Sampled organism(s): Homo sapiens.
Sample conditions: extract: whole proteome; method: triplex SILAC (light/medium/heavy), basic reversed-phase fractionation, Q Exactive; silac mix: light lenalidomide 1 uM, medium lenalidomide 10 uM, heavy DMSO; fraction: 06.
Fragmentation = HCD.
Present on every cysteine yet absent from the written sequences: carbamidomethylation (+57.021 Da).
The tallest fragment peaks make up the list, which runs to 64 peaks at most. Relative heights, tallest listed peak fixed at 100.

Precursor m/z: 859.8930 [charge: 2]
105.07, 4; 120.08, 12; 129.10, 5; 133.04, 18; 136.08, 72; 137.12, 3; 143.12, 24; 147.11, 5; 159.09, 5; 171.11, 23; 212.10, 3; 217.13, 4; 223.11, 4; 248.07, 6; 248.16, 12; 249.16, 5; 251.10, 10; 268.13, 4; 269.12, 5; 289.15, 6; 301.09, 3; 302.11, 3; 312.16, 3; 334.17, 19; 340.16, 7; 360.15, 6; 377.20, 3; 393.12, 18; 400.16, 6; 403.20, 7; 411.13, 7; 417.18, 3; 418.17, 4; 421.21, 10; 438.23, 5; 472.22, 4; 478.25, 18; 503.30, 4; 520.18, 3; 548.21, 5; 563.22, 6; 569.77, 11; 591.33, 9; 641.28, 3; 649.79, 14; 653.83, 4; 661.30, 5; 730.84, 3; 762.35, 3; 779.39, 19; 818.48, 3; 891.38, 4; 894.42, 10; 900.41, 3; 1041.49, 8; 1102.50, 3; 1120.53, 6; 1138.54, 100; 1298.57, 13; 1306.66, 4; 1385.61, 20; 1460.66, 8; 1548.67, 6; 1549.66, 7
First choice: AVYSCPFDGMITETK
Confidence in the match: firm, 99%
Competing matches: none
Modifications: only the fixed ones; Chemical formula: C75H115N17O25S2; Error: +1.3 ppm; Backbone bonds with an ion: 12 of 14; Protein's organism: Homo sapiens; Observed mass: 1717.771 Da
Assigned peaks: 147.11 = y1 | 248.16 = y2 | 377.20 = y3 | 478.25 = y4 | 591.33 = y5 | 779.39 = y7 | 894.42 = y8 | 1041.49 = y9 | 1138.54 = y10 | 569.77 = y10 2+ | 1298.57 = y11 | 649.79 = y11 2+ | 1385.61 = y12 | 1548.67 = y13 | 171.11 = b2 | 334.17 = b3 | 421.21 = b4 | 129.10 = y1-H2O | 1120.53 = y10-H2O | 641.28 = y11-NH3 2+ | 403.20 = b4-H2O | 563.22 = b5-H2O | 143.12 = a2 | 223.11 = int(YS-CO) | 248.07 = int(SC) | 251.10 = int(YS) | 360.15 = int(PFD) | 393.12 = int(YSC-H2O) | 411.13 = int(YSC) | 417.18 = int(PFDG) | 548.21 = int(PFDGM) | 661.30 = int(PFDGMI) | 120.08 = imm F | 133.04 = imm C(cam) | 136.08 = imm Y | 1549.66 = y13 iso1